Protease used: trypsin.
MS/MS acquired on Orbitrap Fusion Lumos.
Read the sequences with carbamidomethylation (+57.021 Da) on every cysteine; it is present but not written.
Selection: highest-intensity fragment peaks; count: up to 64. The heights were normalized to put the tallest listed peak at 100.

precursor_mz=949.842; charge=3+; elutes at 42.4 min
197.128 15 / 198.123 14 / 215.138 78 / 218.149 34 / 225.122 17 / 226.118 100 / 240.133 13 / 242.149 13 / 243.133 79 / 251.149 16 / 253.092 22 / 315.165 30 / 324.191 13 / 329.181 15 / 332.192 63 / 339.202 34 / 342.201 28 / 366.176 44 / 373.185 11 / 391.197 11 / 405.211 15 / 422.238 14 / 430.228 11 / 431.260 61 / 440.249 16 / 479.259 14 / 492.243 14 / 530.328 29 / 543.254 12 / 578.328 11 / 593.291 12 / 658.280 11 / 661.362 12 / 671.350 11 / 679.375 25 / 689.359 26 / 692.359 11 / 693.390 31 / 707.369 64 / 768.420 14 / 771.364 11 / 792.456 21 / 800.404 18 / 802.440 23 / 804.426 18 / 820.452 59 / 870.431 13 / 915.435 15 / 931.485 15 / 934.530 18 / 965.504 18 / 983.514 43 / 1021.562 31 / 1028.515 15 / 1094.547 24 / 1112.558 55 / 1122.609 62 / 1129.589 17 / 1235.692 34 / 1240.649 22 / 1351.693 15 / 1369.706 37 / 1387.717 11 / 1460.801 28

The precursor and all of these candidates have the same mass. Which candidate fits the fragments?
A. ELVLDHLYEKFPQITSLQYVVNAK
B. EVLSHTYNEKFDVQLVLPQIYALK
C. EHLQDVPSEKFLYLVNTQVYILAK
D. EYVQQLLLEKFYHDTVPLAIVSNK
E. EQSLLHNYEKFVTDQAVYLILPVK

ELVLDHLYEKFPQITSLQYVVNAK, listed as A. b and y ion matches: 18 for A, 1 for B, 1 for C, 1 for D and 0 for E.

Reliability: 0.99
Ion assignments:
internal PQ-CO 198.123
a2+ 215.138
y2+ 218.149
b2-H2O+ 225.122
internal PQ 226.118
internal QI 242.149
b2+ 243.133
internal HL 251.149
internal DH 253.092
y3-NH3+ 315.165
b3-H2O+ 324.191
internal SLQ 329.181
y3+ 332.192
internal PQI 339.202
b3+ 342.201
internal LDH 366.176
internal FPQ 373.185
internal QYV 391.197
internal EKF 405.211
internal QITS 430.228
y4+ 431.260
internal PQIT 440.249
internal LDHL 479.259
internal SLQY 492.243
y5+ 530.328
internal HLYE 543.254
a6+ 679.375
b6-H2O+ 689.359
y6+ 693.390
b6+ 707.369
a7+ 792.456
b7-H2O+ 802.440
y7-NH3+ 804.426
b7+ 820.452
y8+ 934.530
b8-H2O+ 965.504
b8+ 983.514
y9+ 1021.562
b9-H2O+ 1094.547
b9+ 1112.558
y10+ 1122.609
y11+ 1235.692
b10+ 1240.649
b11-H2O+ 1369.706
b11+ 1387.717
y13+ 1460.801